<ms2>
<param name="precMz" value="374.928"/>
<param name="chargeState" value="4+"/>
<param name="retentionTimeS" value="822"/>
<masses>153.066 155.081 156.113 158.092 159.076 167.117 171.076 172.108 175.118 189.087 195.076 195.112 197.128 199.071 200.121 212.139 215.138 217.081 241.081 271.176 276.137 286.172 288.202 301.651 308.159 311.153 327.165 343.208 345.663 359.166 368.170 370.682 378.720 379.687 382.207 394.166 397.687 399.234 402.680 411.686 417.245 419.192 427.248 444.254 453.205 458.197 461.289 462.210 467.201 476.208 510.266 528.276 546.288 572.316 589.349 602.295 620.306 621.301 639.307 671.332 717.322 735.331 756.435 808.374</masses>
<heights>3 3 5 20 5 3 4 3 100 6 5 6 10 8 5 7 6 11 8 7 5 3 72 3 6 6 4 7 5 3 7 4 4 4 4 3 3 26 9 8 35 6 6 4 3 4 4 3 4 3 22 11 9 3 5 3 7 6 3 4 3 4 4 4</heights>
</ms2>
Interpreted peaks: 175.118 -> y_1+, 288.202 -> y_2+, 417.245 -> y_3+, 546.288 -> y_4+, 276.137 -> b_2+, 620.306 -> b_5+, 735.331 -> b_6+, 368.170 -> b_6++, 411.686 -> b_7++, 476.208 -> b_8++, 158.092 -> y_1-NH3+, 271.176 -> y_2-NH3+, 399.234 -> y_3-H2O+, 200.121 -> y_3-H2O++, 528.276 -> y_4-H2O+, 212.139 -> b_2-CH4SO+, 602.295 -> b_5-H2O+, 301.651 -> b_5-H2O++, 671.332 -> b_6-CH4SO+, 717.322 -> b_6-H2O+, 359.166 -> b_6-H2O++, 402.680 -> b_7-H2O++, 467.201 -> b_8-H2O++, 189.087 -> internal DT-CO, 199.071 -> internal DT-H2O, 217.081 -> internal DT
Likeliest peptide: KM[+15.9949]KDTDSEEEIR
Confidence: confident
Could also be: none found
Share of listed intensity explained: 67%
Bonds covered: 8 of 11
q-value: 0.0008
Precursor neutral mass: 1495.683 Da
Residues whose order the peaks leave open: K1-M2, K3-T5

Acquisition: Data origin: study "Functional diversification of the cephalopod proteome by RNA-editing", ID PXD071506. Species listed for the study: Homo sapiens and Doryteuthis pealeii. The proteins were cleaved with trypsin. Fragmentation: HCD; instrument: Orbitrap Exploris 480.